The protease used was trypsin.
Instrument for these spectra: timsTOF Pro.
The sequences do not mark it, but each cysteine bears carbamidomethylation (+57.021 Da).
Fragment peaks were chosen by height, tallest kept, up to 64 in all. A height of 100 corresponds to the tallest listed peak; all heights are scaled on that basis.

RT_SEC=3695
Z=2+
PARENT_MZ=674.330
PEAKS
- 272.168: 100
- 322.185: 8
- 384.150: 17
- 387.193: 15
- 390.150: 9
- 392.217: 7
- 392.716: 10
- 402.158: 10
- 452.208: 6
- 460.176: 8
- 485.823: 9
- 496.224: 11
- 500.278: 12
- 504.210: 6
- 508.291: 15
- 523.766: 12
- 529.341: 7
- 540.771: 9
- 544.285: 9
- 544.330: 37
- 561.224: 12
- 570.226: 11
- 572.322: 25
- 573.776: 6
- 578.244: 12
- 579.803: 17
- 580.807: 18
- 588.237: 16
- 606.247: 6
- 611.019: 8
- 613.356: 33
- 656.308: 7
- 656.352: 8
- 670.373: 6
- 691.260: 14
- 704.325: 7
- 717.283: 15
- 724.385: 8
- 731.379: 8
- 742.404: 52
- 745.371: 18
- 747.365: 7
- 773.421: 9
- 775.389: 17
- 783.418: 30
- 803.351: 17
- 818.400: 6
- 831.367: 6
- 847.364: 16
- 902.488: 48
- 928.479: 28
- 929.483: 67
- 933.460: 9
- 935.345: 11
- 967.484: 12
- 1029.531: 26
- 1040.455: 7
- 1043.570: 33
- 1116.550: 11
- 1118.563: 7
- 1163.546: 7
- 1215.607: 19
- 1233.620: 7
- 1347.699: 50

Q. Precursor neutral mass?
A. A neutral mass of 1346.645 Da follows from (m/z − 1.00728) × 2.

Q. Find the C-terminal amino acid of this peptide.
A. Arginine, symbol R.

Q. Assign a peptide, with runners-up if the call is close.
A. SGSSTWELLDPR
Est. probability: 0.99

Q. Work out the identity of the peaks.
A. y2 at 272.168 | y3 at 387.193 | b5-H2O at 402.158 | y4 at 500.278 | b6-H2O at 588.237 | b6 at 606.247 | y5 at 613.356 | b7-H2O at 717.283 | y6-H2O at 724.385 | y6 at 742.404 | y7 at 928.479 | y8 at 1029.531 | y9 at 1116.550

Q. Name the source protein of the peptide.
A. Cysteine--tRNA ligase, mitochondrial (CARS2, Q2KIF8), residues 536 to 547.

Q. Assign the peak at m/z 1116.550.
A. That peak, m/z 1116.550, is y9: the last 9 residues (STWELLDPR), charge 1+.